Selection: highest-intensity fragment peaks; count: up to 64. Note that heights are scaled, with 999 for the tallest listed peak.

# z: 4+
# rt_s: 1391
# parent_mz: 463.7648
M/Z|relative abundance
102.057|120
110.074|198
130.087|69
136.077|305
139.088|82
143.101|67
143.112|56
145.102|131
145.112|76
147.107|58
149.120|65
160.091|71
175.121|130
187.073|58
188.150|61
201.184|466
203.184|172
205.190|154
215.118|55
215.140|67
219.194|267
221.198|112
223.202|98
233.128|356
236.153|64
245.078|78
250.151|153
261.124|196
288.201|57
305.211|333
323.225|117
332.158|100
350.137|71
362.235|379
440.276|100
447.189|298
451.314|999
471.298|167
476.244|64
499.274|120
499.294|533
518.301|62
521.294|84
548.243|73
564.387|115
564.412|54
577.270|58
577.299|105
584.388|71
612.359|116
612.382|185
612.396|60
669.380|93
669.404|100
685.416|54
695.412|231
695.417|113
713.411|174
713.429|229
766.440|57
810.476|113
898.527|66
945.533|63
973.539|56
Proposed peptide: (+304.21)-GHLTPYADELK(+304.21) (almost certain)
PTMs: an iTRAQ 8-plex tag on the N-terminus and an iTRAQ 8-plex tag on K11; Error: -2.7 ppm; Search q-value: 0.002; Protein: Apolipoprotein A-IV (APOA4, M3W955); Location: 199-209; Protein's organism: Felis catus
Peak identities: 451.314 is y1, 499.294 is b2, 362.235 is b1, 305.211 is whole tag, 136.077 is imm(Y), 447.189 is PYAD internal, 695.412 is b4-18, 713.429 is b4, 110.074 is imm(H), 612.382 is b3, 471.298 is a2, 250.151 is b2^2, 102.057 is imm(E), 810.476 is b5, 350.137 is YAD internal, 584.388 is a3, 973.539 is b6, 564.412 is y2

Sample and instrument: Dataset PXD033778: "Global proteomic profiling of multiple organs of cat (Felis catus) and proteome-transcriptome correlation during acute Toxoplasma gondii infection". The material is from Felis catus. Conditions of this sample: time: 7 days post-infection. The digest was prepared with trypsin. Run on TripleTOF 5600.